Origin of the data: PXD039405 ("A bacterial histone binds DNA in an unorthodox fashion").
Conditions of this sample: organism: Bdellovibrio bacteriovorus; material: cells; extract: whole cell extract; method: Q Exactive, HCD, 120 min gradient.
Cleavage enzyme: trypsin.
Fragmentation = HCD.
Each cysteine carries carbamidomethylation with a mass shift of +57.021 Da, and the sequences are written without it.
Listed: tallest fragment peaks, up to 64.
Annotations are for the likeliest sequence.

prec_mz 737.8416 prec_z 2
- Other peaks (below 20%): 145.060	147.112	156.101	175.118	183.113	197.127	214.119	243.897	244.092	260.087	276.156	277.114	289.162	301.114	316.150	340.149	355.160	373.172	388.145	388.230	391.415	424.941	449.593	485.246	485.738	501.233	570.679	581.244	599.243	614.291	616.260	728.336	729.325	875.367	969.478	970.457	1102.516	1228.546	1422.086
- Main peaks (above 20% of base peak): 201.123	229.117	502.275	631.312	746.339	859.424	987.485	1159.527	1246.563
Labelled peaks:
145.060: int. SG
175.118: y1
201.123: a2
214.119: int. NV
229.117: b2
244.092: int. DQ
260.087: int. SGD
289.162: y2
301.114: int. GDQ
316.150: b3
355.160: b4-H2O
373.172: b4
388.145: int. SGDQ
388.230: y3
485.246: y4-NH3
485.738: y8-NH3++
502.275: y4
614.291: y5-NH3
616.260: b6
631.312: y5
728.336: y6-H2O
729.325: prec-NH3++
746.339: y6
859.424: y7
969.478: y8-H2O
970.457: y8-NH3
987.485: y8
1102.516: y9
1159.527: y10
1228.546: y11-H2O
1246.563: y11
Peptide call: DISGDQIDENVNR
How sure: confident, 99%
Not ruled out: none found
Chemical formula: C58H95N19O26
Precursor mass error: -0.6 ppm
Source protein: Tetratricopeptide repeat protein (B9G79_14350, A0A1Z3NB19)
Taxon: Bdellovibrio bacteriovorus
Precursor neutral mass: 1473.669 Da
Residues whose order the peaks leave open: D1-I2